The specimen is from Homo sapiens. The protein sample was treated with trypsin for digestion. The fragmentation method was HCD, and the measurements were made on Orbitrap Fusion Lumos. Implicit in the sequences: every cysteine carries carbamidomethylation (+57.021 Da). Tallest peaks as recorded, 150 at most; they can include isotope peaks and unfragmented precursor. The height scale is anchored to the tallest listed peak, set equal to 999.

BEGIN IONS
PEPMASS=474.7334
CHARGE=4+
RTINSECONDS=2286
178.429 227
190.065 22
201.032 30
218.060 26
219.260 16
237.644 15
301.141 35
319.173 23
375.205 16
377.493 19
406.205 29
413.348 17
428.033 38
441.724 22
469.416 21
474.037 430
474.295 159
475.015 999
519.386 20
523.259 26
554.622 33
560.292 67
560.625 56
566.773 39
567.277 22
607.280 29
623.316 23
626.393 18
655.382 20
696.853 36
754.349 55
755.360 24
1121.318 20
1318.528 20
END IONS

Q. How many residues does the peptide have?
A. 17 residues in total.

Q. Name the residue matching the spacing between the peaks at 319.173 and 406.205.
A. That is a gap of 87.032, so it matches serine (S) (residue mass 87.032).

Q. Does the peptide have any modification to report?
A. No modifications to list.

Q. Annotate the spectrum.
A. 319.173 [y3], 406.205 [y4], 607.280 [y6], 754.349 [y7], 441.724 [y8^2], 523.259 [y9^2], 566.773 [y10^2], 623.316 [y11^2], 696.853 [y12^2], 560.292 [y15^3], 218.060 [b2], 190.065 [a2], 560.625 [y15^3 isotope], 567.277 [y10^2 isotope]

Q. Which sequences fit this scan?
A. GCGTKFLSYKFSNSGSR [high]

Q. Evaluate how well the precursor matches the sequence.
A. The mass error is +2.6 ppm, as the calculated m/z is 474.7322.

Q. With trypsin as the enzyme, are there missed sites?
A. Number missed: 2, directly after K5 and K10.

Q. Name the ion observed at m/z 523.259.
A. m/z: 523.259 | Ion: y9^2 | Description: the last 9 residues (YKFSNSGSR), charge 2+

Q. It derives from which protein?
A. Phospholipase A2, membrane associated (PLA2G2A, P14555), residues 78 to 94.